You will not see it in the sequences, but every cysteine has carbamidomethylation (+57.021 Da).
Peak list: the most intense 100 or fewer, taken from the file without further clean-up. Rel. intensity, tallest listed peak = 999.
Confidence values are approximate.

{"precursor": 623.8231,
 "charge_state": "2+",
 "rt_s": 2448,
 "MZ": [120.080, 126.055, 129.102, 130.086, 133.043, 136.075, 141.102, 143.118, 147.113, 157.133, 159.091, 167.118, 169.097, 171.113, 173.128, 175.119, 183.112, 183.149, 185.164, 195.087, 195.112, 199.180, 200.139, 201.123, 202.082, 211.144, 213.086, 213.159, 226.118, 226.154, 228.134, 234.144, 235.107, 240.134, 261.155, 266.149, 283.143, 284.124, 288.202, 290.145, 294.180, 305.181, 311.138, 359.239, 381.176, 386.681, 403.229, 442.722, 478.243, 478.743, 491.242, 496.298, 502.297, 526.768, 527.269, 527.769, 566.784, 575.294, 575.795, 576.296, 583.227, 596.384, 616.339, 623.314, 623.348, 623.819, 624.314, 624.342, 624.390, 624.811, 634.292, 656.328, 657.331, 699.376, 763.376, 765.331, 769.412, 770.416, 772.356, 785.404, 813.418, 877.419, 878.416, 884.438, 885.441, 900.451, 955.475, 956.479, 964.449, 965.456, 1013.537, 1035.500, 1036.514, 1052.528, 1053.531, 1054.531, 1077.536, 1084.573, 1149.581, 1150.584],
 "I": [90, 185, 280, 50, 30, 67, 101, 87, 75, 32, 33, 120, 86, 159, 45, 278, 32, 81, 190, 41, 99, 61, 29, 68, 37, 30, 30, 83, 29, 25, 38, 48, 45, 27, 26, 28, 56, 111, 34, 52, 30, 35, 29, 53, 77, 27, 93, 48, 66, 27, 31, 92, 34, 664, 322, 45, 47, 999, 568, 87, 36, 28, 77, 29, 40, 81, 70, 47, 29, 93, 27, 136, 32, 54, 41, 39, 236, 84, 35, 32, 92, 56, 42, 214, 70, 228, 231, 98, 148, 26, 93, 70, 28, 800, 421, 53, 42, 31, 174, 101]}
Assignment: PPPADLCHALR
Match probability: 99%
PTMs: only the fixed ones
Elemental formula: C54H87N17O15S
Mass error: +2.3 ppm
Explained intensity: 64%
Bond coverage: 10 of 10
From protein: Elongation factor 1-beta (EEF1B2, P24534)
Species: Homo sapiens
Precursor neutral mass: 1245.632 Da
Identified fragments: y10 2+ at 575.294, y9 at 1052.528, y9 2+ at 526.768, y10 2+ isotope at 575.795, y9 isotope at 1053.531, y9 2+ isotope at 527.269, y1 at 175.119, y6 at 769.412, y8 at 955.475, y7 at 884.438, y10 at 1149.581, y5 at 656.328, a2 at 167.118, PAD internal at 284.124, y10 isotope at 1150.584, PA-CO internal at 141.102, b2 at 195.112, y8 isotope at 956.479, y4 at 496.298, y10 2+ 2nd isotope at 576.296, PA internal at 169.097, y6 isotope at 770.416, p 2+ at 623.819, PPAD internal at 381.176, y7 isotope at 885.441, y9-NH3 at 1035.500, y8 2+ at 478.243, y9 2nd isotope at 1054.531, y3 at 359.239, y7 2+ at 442.722, y10-NH3 2+ at 566.784, y9 2+ 2nd isotope at 527.769, y2 at 288.202, y5 isotope at 657.331, Imm-C(cam) at 133.043, PPA internal at 266.149, y8 2+ isotope at 478.743

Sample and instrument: Taxon: Homo sapiens. Conditions of this sample: clinical group: histologically normal; time: fetal; material: liver; extract: basic reversed-phase peptide fractionation; method: basic reversed-phase fractionation, LTQ Orbitrap Elite; fraction: 22. MS2 fragmentation method: HCD.